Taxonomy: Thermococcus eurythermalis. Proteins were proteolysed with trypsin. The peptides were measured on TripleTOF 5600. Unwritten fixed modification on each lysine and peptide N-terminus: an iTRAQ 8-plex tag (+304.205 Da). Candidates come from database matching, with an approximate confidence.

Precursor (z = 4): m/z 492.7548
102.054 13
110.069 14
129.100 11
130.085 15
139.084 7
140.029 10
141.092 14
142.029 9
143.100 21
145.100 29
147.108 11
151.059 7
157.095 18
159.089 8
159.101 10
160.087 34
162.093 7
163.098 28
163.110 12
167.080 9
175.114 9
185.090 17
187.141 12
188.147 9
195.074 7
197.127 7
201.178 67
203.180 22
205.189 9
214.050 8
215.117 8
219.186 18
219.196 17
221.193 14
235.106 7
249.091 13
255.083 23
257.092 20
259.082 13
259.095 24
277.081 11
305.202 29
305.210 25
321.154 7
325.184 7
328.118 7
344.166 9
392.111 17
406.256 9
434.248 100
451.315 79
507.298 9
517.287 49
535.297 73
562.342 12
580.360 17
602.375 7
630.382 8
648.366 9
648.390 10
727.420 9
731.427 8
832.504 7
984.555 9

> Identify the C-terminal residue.
K = lysine.

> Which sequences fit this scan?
{"ETITTM(+15.99)EDFEK": "99%"}

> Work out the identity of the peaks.
434.248 b1+, 451.315 y1+, 535.297 b2+, 517.287 b2-H2O+, 305.210 tag ion, 392.111 M(+15.99)ED internal, 580.360 y2+, 102.054 immonium E, 562.342 y2-H2O+, 648.390 b3+, 406.256 a1+, 727.420 y3+, 507.298 a2+, 630.382 b3-H2O+, 731.427 b4-H2O+

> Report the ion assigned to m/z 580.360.
At m/z 580.360: y2+, corresponding to the last 2 residues (EK), charge 1+.

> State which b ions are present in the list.
b1, b2 and b3.

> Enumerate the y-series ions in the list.
y1, y2 and y3.

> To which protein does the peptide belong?
Chemotaxis protein (TEU_07885, A0A097QUV6), residues 178 to 188.